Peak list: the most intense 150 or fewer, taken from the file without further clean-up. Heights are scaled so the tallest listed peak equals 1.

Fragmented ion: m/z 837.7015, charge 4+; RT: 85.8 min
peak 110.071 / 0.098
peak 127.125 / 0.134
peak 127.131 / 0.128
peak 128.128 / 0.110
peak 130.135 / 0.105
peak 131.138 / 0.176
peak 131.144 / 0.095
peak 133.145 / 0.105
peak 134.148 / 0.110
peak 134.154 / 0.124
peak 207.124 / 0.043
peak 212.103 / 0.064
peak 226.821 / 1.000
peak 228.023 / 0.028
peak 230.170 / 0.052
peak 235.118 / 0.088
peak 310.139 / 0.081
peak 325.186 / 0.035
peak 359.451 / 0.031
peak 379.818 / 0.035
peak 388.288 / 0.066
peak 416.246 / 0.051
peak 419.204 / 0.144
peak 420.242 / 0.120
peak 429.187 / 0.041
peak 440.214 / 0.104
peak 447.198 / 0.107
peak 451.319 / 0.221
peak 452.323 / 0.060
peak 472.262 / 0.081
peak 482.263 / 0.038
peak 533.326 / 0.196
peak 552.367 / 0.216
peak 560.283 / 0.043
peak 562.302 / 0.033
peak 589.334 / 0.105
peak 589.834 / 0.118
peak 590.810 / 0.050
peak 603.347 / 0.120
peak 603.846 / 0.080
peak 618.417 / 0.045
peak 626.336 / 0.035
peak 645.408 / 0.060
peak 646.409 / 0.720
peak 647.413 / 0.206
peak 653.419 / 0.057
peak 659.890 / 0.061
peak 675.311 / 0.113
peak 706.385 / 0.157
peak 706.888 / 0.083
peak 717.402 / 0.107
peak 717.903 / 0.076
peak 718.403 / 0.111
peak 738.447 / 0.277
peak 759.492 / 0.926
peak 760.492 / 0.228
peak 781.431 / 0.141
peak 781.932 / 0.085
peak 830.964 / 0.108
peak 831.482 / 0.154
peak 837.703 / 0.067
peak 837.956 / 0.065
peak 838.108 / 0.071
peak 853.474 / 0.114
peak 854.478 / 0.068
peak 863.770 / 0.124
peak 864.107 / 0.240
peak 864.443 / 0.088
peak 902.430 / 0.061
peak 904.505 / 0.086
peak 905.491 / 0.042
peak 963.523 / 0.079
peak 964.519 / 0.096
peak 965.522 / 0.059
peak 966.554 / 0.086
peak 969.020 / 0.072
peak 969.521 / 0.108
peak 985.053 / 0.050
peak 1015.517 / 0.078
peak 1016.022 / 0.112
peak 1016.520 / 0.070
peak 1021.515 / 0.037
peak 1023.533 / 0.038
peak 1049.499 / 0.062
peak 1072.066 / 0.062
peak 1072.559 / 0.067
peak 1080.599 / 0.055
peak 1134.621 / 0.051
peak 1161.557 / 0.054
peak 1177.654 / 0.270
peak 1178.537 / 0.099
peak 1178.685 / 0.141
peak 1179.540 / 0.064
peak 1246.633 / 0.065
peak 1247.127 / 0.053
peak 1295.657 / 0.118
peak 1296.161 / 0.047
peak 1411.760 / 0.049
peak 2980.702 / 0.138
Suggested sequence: [TMTpro]-DLLIPPDHIDQVFEPHPNLDWTK[TMTpro]
Reliability: high
Theoretical neutral mass: 3346.7847 Da; Mass error: -2.3 ppm; Intensity explained: 72%; Bond coverage: 19 of 22; Species: Bdellovibrio bacteriovorus; Neutral mass: 3346.777 Da; Order taken from the database: P6-H8, P15-H16
Fragment matches:
m/z 110.071: imm H
m/z 127.125: reporter ion
m/z 127.131: reporter ion
m/z 128.128: reporter ion
m/z 130.135: reporter ion
m/z 131.138: reporter ion
m/z 131.144: reporter ion
m/z 133.145: reporter ion
m/z 134.148: reporter ion
m/z 134.154: reporter ion
m/z 207.124: PH-CO internal
m/z 212.103: PN internal
m/z 235.118: PH internal
m/z 310.139: PPD internal
m/z 325.186: PNL internal
m/z 420.242: b1
m/z 440.214: PNLD internal
m/z 447.198: PPDH internal
m/z 451.319: y1
m/z 452.323: y1 M+1
m/z 533.326: b2
m/z 552.367: y2
m/z 560.283: PPDHI internal
m/z 589.334: y7 2+
m/z 589.834: y7 2+ M+1
m/z 603.347: b8 2+
m/z 603.846: b8 2+ M+1
m/z 618.417: a3
m/z 646.409: b3
m/z 647.413: b3 M+1
m/z 659.890: b9 2+
m/z 675.311: PPDHID internal
m/z 706.385: y9 2+
m/z 706.888: y9 2+ M+1
m/z 717.402: b10 2+
m/z 717.903: b10 2+ M+1
m/z 718.403: b10 2+ M+2
m/z 738.447: y3
m/z 759.492: b4
m/z 760.492: b4 M+1
m/z 781.431: b11 2+
m/z 781.932: b11 2+ M+1
m/z 830.964: b12 2+
m/z 837.703: prec 4+
m/z 837.956: prec 4+ M+1
m/z 853.474: y4
m/z 854.478: y4 M+1
m/z 863.770: y19 3+
m/z 864.107: y19 3+ M+1
m/z 864.443: y19 3+ M+2
m/z 904.505: b13 2+
m/z 966.554: y5
m/z 969.020: b14 2+
m/z 969.521: b14 2+ M+1
m/z 1015.517: y14 2+
m/z 1016.022: y14 2+ M+1
m/z 1016.520: y14 2+ M+2
m/z 1072.066: y15 2+
m/z 1072.559: y15 2+ M+1
m/z 1080.599: y6
m/z 1177.654: y7
m/z 1246.633: y18 2+
m/z 1247.127: y18 2+ M+1
m/z 1411.760: y9

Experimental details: The biological material was derived from Bdellovibrio bacteriovorus HD100. Recorded for this sample: strain: HD100 and K-12 MG1655; material: cell pellet; genotype: wild type; medium: Ca/HEPES buffer. Protease for the digest: trypsin. Instrument for these spectra: Orbitrap Fusion Lumos.